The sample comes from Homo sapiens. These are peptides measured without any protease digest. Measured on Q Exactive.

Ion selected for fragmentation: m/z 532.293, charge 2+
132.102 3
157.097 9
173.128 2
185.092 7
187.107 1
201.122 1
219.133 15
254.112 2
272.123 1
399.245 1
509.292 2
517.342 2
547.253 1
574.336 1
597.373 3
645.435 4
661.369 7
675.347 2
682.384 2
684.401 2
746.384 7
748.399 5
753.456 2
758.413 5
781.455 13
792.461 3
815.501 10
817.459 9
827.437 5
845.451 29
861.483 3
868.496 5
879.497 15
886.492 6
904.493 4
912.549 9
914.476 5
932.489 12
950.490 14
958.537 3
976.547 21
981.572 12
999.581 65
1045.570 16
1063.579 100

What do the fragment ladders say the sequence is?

Given a precursor m/z of 532.293 and a charge of 2+, the neutral mass equals 1062.571 Da.

Reading from the C-terminal end, the y series starts at water plus a proton (19.018):
y1 132.102: +113.084 = L/I
y2 219.133: +87.031 = S
y ion 792.461: +573.328 = unidentified residues
y ion 879.497: +87.036 = S
y ion 976.547: +97.050 = P
Taking the last y ion from MH+ leaves 87.03 = S

b ions, from the N-terminus, starting at a proton (1.007):
b2 185.092: +184.085 = a gap that may be P + S (this step gives no order)
b3 272.123: +87.031 = S
b5 547.253: +275.130 = a gap that may be F + Q, or K + M(+15.99) (this step gives no order)
b6 675.347: +128.094 = K
b7 746.384: +71.037 = A
b8 845.451: +99.067 = V
b9 932.489: +87.038 = S
Remaining mass between the last b ion and MH+ - H2O: 113.08 = L/I

From these steps alone: SPS[275.130 Da]KAVSL. Mass does not tell L from I, so L stands for either.

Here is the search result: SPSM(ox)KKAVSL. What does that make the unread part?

M(ox)K weighs 275.130, for the gap of 275.130.
Its calculated mass is 1062.574 Da, and the precursor gives 1062.571.

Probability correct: 99%
Peak assignments:
ion	m/z
prec	1063.579
b8	845.451
y9	976.547
y2	219.133
y8	879.497
b8-CH4SO	781.455
b9	932.489
y8-CH4SO	815.501
a8	817.459
a2	157.097
y9-CH4SO	912.549
b2	185.092
b7	746.384
b8-H2O	827.437
b9-H2O	914.476
a9	904.493
y8-H2O	861.483
y9-H2O	958.537
y1	132.102
y7	792.461
b3-H2O	254.112
b6	675.347
b7-CH4SO	682.384
b5	547.253
y2-H2O	201.122
b3	272.123